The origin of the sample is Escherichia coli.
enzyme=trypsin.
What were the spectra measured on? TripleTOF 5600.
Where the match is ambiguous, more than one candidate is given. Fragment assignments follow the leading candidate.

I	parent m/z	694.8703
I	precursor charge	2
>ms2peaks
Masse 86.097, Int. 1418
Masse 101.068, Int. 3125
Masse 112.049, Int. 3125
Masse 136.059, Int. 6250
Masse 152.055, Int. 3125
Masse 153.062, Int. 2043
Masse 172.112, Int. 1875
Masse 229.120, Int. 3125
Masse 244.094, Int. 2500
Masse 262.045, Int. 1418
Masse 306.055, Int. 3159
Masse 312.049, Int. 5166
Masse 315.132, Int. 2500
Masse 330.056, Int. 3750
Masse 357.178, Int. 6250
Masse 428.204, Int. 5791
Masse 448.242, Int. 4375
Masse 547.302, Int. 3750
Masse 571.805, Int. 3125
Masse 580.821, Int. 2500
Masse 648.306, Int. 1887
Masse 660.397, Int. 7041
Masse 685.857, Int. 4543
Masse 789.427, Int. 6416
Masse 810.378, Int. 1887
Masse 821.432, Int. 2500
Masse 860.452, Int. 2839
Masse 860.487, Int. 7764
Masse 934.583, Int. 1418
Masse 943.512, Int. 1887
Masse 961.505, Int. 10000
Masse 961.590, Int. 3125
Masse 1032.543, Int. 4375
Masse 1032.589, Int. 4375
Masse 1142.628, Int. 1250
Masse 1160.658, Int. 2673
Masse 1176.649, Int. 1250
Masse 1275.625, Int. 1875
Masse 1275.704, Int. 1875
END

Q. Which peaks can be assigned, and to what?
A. y4 at 448.24, y5 +V at 547.30, y6 +I at 660.40, y7 +E at 789.43, y8 +A at 860.49, y9 +T at 961.51, y10 +A at 1032.54, y11^2 +Q at 580.82, y12 +D at 1275.63, b2 +ID at 229.12, b3 +Q at 357.18, y9-H2O at 943.51, y11-H2O at 1142.63, y11-H2O^2 at 571.81, precursor-H2O^2 at 685.86, int. DQ at 244.09, int. DQA at 315.13, Imm-L/I at 86.10

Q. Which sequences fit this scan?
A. IDQATAEIVETAK
Chance of being right: 99%
Other contenders: none in contention

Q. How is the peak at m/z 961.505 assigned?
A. What appears at m/z 961.505 is y9, namely the last 9 residues (TAEIVETAK), charge 1+.